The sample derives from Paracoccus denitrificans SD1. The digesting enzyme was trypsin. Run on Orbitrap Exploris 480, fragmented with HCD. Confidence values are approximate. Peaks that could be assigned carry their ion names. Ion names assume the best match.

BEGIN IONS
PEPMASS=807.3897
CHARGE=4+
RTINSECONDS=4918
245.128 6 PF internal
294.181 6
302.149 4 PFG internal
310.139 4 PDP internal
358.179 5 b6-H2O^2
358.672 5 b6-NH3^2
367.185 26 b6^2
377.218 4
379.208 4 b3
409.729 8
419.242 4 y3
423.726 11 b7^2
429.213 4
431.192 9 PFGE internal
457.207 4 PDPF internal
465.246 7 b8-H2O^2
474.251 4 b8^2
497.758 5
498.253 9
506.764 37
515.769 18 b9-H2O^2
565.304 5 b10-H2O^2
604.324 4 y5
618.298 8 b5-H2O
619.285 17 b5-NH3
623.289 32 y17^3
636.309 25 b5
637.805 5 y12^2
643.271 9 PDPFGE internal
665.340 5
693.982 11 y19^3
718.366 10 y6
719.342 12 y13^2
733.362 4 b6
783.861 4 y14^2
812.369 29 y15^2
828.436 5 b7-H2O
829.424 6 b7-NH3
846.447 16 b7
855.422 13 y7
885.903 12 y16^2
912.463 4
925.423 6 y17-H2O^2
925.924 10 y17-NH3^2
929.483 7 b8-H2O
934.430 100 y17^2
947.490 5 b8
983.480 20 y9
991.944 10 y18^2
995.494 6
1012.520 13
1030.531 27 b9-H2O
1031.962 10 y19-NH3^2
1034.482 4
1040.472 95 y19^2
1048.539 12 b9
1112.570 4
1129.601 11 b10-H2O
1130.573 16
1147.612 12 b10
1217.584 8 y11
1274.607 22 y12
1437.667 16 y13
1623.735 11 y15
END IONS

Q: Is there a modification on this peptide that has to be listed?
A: None to report.

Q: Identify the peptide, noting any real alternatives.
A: QHLQEPLTTVPDPFGEYGSFGAHNNAMLR (prob. 0.99)

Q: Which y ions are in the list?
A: y3, y5, y6, y7, y9, y11, y12, y13, y14, y15, y16, y17, y18 and y19.

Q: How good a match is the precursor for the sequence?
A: The calculated m/z equals 807.3898; accordingly, the error equals -0.2 ppm.

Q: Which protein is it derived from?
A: Lysine--tRNA ligase (lysS, A1B1N2), residues 101 to 129.

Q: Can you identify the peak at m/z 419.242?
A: You are looking at y3 at m/z 419.242, which corresponds to the last 3 residues (MLR), charge 1+.